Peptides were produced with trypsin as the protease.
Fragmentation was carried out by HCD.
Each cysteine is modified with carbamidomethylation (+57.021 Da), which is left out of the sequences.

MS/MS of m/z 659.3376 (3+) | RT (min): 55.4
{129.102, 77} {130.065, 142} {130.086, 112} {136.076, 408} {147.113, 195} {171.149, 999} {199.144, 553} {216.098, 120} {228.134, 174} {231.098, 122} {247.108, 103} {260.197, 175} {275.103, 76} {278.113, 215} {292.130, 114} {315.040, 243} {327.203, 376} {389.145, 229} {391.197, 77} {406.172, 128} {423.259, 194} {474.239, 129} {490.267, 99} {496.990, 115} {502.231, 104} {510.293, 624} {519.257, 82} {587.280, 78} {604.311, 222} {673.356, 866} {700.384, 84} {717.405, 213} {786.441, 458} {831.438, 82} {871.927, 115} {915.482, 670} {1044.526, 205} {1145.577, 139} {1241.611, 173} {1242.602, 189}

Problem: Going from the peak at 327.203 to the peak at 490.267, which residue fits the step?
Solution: The residue matching the gap of 163.064 is tyrosine (Y), residue mass 163.063.

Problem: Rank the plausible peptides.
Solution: VVQYNINTEELYSYLK - 99%

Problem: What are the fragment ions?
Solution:
y1-H2O	129.102
y1-NH3	130.086
imm(Y)	136.076
y1	147.113
a2	171.149
b2	199.144
internal NT	216.098
internal VQ	228.134
internal TE	231.098
y2	260.197
internal YN	278.113
internal QY	292.130
b3	327.203
internal VQY	391.197
internal QYN	406.172
y3	423.259
b4	490.267
y4	510.293
internal QYNI	519.257
b5-NH3	587.280
b5	604.311
y5	673.356
y6	786.441
b7	831.438
y7	915.482
y8	1044.526
y9	1145.577
y10-H2O	1241.611
y10-NH3	1242.602

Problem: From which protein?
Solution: Actin-related protein 10 (ACTR10, Q9NZ32), residues 54 to 69.

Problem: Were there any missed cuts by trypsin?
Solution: Zero missed sites.

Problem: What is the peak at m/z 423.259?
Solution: m/z: 423.259 | Ion: y3 | Description: the last 3 residues (YLK), charge 1+